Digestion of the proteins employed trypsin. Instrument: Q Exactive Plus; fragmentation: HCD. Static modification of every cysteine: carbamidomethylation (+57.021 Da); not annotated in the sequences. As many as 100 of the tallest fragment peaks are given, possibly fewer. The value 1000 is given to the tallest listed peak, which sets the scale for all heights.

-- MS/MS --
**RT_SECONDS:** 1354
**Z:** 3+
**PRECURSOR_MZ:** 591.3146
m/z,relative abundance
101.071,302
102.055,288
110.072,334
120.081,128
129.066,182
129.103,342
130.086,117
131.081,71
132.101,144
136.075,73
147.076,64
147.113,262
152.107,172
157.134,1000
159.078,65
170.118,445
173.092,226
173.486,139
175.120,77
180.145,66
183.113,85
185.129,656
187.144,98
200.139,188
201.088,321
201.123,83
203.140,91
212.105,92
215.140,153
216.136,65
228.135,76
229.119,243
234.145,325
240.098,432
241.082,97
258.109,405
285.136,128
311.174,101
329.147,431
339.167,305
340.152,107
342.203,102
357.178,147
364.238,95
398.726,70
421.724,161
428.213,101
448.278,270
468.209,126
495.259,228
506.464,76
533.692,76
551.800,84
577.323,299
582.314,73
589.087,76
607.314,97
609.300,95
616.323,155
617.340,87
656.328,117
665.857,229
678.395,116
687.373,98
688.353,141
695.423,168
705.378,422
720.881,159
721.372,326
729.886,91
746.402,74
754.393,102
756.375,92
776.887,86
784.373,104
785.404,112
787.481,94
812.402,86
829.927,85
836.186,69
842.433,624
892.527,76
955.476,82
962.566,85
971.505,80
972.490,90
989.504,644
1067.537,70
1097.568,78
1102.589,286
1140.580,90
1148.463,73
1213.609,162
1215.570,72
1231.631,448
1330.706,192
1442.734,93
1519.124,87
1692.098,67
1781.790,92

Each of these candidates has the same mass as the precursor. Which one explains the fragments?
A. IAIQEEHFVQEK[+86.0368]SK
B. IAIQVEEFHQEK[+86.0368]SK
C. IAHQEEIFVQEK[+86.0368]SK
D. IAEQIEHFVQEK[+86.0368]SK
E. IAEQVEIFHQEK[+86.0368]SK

Option E. Count the b and y ions that match: 9 for A, 12 for B, 8 for C, 12 for D and 18 for E.

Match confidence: 0.90
Ions assigned: 157.134 -> a(2); 185.129 -> b(2); 989.504 -> y(7); 842.433 -> y(6); 1231.631 -> y(9); 240.098 -> internal EQ-H2O; 329.147 -> internal AEQ; 705.378 -> y(5); 258.109 -> internal EQ; 129.103 -> y(1)-H2O; 110.072 -> imm. H; 721.372 -> y(11)-NH3(2+); 234.145 -> y(2); 201.088 -> internal AE; 339.167 -> internal EQV-H2O; 101.071 -> imm. Q; 577.323 -> y(4); 102.055 -> imm. E; 1102.589 -> y(8); 448.278 -> y(3); 147.113 -> y(1); 229.119 -> internal VE; 665.857 -> y(10)(2+); 495.259 -> y(7)(2+); 173.092 -> internal AE-CO; 1330.706 -> y(10); 200.139 -> internal QV-CO; 1213.609 -> y(9)-H2O; 421.724 -> y(6)(2+); 720.881 -> y(11)-H2O(2+); 616.323 -> y(9)(2+); 357.178 -> internal EQV; 688.353 -> y(5)-NH3; 285.136 -> internal FH; 120.081 -> imm. F; 130.086 -> y(1)-NH3; 785.404 -> y(12)-H2O(2+); 342.203 -> internal VEI; 428.213 -> internal AEQV; 687.373 -> y(5)-H2O; 607.314 -> y(9)-H2O(2+); 609.300 -> internal HQEK[+86.0368]; 729.886 -> y(11)(2+); 972.490 -> y(7)-NH3; 829.927 -> y(13)(2+); 551.800 -> y(8)(2+); 201.123 -> internal VE-CO; 971.505 -> y(7)-H2O; 228.135 -> internal QV; 216.136 -> y(2)-H2O